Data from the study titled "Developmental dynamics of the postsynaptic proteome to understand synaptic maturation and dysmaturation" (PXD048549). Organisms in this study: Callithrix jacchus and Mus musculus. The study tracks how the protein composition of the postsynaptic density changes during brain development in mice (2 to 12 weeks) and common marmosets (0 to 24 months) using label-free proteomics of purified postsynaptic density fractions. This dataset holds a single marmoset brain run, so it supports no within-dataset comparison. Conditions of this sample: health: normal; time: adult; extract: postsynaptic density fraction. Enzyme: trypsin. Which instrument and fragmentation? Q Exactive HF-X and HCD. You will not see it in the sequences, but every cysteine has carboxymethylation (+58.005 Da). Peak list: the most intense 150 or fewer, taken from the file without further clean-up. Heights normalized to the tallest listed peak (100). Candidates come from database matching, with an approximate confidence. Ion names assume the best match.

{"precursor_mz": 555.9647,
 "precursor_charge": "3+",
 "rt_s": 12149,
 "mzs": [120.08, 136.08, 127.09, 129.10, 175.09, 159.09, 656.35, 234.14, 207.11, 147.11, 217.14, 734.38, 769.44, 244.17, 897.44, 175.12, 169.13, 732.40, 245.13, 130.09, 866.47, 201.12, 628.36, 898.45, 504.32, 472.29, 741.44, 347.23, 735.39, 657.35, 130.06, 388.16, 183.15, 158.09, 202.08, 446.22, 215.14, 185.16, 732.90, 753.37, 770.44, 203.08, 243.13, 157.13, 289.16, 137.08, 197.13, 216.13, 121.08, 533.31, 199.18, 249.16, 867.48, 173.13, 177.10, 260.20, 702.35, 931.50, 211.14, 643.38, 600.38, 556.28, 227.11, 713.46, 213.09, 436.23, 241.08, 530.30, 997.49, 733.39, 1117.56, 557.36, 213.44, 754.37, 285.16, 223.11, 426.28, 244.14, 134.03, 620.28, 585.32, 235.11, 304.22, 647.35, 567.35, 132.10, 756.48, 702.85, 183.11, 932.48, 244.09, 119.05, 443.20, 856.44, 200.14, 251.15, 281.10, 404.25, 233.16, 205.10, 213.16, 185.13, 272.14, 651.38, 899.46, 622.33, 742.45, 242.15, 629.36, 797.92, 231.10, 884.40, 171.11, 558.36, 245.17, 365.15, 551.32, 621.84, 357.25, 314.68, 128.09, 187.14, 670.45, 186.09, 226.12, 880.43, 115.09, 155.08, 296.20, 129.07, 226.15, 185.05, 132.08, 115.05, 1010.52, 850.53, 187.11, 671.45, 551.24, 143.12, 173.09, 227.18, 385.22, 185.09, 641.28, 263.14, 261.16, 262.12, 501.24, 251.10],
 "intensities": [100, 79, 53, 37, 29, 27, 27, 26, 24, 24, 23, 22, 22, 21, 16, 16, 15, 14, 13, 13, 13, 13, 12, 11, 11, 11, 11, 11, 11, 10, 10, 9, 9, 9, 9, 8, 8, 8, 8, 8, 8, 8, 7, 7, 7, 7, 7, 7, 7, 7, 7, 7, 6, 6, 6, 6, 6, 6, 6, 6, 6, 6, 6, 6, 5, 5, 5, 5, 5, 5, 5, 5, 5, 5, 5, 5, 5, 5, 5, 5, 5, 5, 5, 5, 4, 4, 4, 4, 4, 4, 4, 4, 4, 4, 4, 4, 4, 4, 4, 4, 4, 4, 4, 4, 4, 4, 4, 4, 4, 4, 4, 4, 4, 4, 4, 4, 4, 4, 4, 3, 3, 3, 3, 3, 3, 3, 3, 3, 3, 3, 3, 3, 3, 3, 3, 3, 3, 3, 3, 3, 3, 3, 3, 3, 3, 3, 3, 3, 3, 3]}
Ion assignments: y1 +K = 147.11, y2 +S = 234.14, y3 +L = 347.23, y4 +W = 533.31, y5 +N = 647.35, y6 +S = 734.38, y7 +Y = 897.44, y8 +L = 1010.52, y12(2+) = 732.40, y13(2+) +M = 797.92, b4 = 446.22, b5(2+) +P = 272.14, b6 +I = 656.35, b7 +L = 769.44, b7(2+) = 385.22, y1-H2O = 129.10, y1-NH3 = 130.09, y2-H2O = 216.13, a2 = 175.09, a3 = 262.12, a7 = 741.44, internal-YSN = 365.15, internal-SNW = 388.16, internal-SNWL = 501.24, Imm-Y = 136.08, Imm-W = 159.09, Imm-Y 13C = 137.08, b6 13C = 657.35, y12(2+) 13C = 732.90, y12(2+) 13C2 = 733.39, y6 13C = 735.39, a7 13C = 742.45, b7 13C = 770.44, y7 13C = 898.45
What it could be:
1) AMSRPILYSNWLSK, 99%
Chemical formula: C76H120N20O20S | Mass error: +0.9 ppm | Explained intensity: 37% | Backbone bonds with an ion: 12 of 13 | Measured neutral mass: 1664.872 Da